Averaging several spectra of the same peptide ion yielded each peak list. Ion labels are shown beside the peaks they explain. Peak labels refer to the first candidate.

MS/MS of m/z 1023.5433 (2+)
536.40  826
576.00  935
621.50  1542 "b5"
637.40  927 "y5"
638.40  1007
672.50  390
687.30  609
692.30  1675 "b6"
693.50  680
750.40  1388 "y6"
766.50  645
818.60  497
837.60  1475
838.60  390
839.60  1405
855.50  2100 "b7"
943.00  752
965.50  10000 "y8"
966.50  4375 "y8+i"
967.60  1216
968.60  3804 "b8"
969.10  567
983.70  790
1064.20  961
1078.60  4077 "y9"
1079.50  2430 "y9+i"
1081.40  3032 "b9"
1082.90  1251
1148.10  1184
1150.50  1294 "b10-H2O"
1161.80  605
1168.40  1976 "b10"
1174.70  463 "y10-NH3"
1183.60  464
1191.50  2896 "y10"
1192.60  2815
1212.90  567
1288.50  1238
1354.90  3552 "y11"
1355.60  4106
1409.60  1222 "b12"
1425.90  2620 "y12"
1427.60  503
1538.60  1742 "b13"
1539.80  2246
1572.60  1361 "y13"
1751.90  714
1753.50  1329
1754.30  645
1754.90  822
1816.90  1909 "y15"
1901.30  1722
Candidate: TKEDFAYLLSQLETIFK (prob. 99%)
Modifications: none; Elemental formula: C96H148N20O29; Theoretical neutral mass: 2045.0721 Da; Matched intensity: 62%; Protein: Probable methionine--tRNA ligase, cytoplasmic (rar1, Q9UUF2); Species: Schizosaccharomyces pombe; Order not fixed by the main ion series: T1-K2, E3-D4, T14-K17

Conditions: Biological source: Schizosaccharomyces pombe. Fragmentation mode: CID. Fragment masses are of low resolution, good to about 0.5 m/z.